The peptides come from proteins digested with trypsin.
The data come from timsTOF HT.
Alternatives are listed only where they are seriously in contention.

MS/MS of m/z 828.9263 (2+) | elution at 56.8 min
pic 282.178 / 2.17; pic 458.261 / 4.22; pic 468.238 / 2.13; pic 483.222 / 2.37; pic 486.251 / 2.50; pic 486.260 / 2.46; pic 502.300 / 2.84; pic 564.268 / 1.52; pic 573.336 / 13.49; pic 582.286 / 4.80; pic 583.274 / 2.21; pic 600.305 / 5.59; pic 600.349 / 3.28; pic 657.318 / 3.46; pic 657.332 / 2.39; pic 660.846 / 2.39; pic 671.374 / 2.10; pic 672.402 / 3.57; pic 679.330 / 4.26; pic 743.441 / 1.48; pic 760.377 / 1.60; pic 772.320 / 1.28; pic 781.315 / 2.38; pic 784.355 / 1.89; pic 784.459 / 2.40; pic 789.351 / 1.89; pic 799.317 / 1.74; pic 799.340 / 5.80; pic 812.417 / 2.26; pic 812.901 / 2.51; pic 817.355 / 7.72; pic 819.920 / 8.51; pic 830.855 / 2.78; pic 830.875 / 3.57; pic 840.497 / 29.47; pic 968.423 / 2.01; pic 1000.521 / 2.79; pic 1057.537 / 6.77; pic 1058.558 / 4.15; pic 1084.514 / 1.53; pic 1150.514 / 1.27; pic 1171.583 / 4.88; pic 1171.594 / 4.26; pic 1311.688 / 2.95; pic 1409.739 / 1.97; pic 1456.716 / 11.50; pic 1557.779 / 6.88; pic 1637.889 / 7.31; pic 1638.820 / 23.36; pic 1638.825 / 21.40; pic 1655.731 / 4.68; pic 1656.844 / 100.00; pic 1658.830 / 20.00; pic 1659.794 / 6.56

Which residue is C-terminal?
R = arginine.

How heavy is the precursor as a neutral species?
(m/z − 1.00728) × 2 = 1655.838 Da.

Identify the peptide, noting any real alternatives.
VTVDANGC(cam)PAVAEVVR, probability 99%

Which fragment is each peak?
282.178 -> b3-H2O+ | 458.261 -> a5+ | 468.238 -> b5-H2O+ | 486.251 -> b5+ | 502.300 -> y4+ | 573.336 -> y5+ | 582.286 -> b6-H2O+ | 583.274 -> b6-NH3+ | 600.305 -> b6+ | 657.318 -> b7+ | 672.402 -> y6+ | 679.330 -> y13++ | 743.441 -> y7+ | 789.351 -> a8+ | 799.340 -> b8-H2O+ | 817.355 -> b8+ | 819.920 -> prec-H2O++ | 840.497 -> y8+ | 968.423 -> b10-NH3+ | 1000.521 -> y9+ | 1057.537 -> y10+ | 1084.514 -> b11+ | 1171.594 -> y11+ | 1456.716 -> y14+ | 1557.779 -> y15+ | 1656.844 -> prec+

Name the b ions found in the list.
b5, b6, b7, b8 and b11.